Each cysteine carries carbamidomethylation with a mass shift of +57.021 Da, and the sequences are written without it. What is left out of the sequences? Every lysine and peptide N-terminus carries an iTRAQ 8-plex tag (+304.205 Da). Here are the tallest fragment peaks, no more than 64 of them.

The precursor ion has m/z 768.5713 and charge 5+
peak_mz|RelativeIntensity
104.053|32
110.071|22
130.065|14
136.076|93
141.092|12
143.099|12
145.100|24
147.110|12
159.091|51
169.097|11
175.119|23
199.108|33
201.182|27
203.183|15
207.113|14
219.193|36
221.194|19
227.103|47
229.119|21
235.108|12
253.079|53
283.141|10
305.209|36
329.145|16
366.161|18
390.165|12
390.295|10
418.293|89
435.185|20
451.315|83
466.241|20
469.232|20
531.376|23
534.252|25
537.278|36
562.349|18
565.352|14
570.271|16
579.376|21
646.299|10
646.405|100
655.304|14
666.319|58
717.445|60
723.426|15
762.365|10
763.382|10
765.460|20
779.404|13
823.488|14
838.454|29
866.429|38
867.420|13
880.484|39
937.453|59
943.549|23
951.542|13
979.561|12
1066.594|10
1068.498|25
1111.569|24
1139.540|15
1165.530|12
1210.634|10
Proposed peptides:
- ILDAPEYASFVGIHEHDHFLDDM(ox)SLEAYQR 0.90
Calculated monoisotopic mass: 3837.8251 Da | Backbone bonds with an ion: 11 of 29 | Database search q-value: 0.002 | Protein match: DUF885 domain-containing protein (C7M84_006195, A0A423TFI1) | Residues: 39-68 | Organism: Penaeus vannamei | Stretches of unproven order: P5-E6, Y7-M23, Y28-Q29
Interpreted peaks: imm(M) = 104.053; imm(H) = 110.071; imm(Y) = 136.076; y1 = 175.119; internal PEY = 390.165; b1 = 418.293; y3 = 466.241; b2 = 531.376; y4 = 537.278; b3 = 646.405; y5 = 666.319; b4 = 717.445; y6 = 779.404; y7 = 866.429; b6 = 943.549
Looks chimeric with: MSDLDAMATSVDWQK/3 at m/z 769.39, with y1 = 451.315; y2 = 579.376; y3 = 765.460; y4 = 880.484; b6 = 937.453; b7 = 1068.498; b8 = 1139.540

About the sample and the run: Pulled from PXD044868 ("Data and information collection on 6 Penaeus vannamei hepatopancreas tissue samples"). Sample source (organism): Penaeus vannamei. Sample conditions: material: hepatopancreas; treatment: white spot syndrome virus infection; time: 12 h post infection. Protease: trypsin. Instrument: Q Exactive HF.